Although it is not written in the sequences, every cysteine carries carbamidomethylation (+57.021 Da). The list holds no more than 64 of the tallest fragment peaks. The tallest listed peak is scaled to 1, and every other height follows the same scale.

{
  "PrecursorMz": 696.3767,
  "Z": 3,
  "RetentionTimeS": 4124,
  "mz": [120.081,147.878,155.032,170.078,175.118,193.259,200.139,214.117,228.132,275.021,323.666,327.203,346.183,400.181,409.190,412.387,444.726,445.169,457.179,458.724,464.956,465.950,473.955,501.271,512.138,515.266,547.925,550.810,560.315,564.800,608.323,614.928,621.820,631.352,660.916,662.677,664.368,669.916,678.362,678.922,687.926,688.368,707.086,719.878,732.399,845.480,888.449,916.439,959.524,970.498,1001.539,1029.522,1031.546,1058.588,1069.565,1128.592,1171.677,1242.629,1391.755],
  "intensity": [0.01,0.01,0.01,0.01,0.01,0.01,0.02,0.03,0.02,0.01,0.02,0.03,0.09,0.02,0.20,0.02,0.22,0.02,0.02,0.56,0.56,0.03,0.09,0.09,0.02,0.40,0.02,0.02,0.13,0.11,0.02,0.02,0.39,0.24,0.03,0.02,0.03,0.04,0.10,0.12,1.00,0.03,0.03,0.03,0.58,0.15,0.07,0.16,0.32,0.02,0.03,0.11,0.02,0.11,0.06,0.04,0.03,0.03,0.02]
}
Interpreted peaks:
y1 +R: 175.118
y3 +GN: 346.183
y5 +TL: 560.315
y6 +A: 631.352
y7 +T: 732.399
y8 +I: 845.480
y9 +N: 959.524
y10 +V: 1058.588
y11 +I: 1171.677
b7^2: 409.190
b8 +V: 916.439
b8^2: 458.724
b9 +I: 1029.522
b9^2: 515.266
b10 +V: 1128.592
b10^2: 564.800
b11 +N: 1242.629
b11^2: 621.820
b12^2 +I: 678.362
b7-18^2: 400.181
b13-18^2: 719.878
a8: 888.449
int. NI-28: 200.139
int. VN: 214.117
int. NI: 228.132
int. IVN: 327.203
imm(F): 120.081
Sequences that fit:
* FFRDHGGVIVNITATLGNR (confident)
Modified residues: none
Elemental formula: C93H147N29O26
Explained intensity: 60%
Cleavages seen: 10 of 18
Organism: Homo sapiens
Measured neutral mass: 2086.108 Da

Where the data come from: Source species: Homo sapiens. Proteins were cut into peptides with trypsin. Method used for fragmentation: HCD.